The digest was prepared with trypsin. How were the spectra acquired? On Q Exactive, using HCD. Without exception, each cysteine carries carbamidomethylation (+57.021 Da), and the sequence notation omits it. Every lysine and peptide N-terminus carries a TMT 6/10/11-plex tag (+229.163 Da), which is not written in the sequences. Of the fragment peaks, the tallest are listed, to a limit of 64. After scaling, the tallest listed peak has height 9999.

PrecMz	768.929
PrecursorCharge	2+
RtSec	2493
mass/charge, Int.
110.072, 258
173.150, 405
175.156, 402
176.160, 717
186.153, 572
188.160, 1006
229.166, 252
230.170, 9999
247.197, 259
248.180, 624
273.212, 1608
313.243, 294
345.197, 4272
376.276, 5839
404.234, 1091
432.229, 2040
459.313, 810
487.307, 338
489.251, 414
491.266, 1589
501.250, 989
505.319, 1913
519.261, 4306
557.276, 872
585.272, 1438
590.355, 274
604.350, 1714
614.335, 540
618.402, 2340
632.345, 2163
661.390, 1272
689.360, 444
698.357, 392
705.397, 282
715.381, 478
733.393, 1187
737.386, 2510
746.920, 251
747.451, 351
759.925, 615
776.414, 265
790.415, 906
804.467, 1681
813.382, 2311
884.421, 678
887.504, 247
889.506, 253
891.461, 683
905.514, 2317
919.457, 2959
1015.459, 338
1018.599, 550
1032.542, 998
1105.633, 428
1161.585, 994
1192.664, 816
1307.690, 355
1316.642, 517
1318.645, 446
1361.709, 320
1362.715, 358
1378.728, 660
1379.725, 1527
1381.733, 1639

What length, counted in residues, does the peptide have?
It has 10 residues.

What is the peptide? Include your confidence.
DSSITGELEK
Estimated probability: 99%

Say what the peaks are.
376.276 y1, 505.319 y2, 618.402 y3, 747.451 y4, 804.467 y5, 905.514 y6, 1018.599 y7, 1105.633 y8, 1192.664 y9, 345.197 b1, 432.229 b2, 519.261 b3, 632.345 b4, 733.393 b5, 790.415 b6, 919.457 b7, 1032.542 b8, 1161.585 b9, 487.307 y2-H2O, 887.504 y6-H2O, 501.250 b3-H2O, 614.335 b4-H2O, 715.381 b5-H2O, 404.234 a2, 491.266 a3, 604.350 a4, 705.397 a5, 891.461 a7, 759.925 precursor-H2O 2+, 230.170 whole tag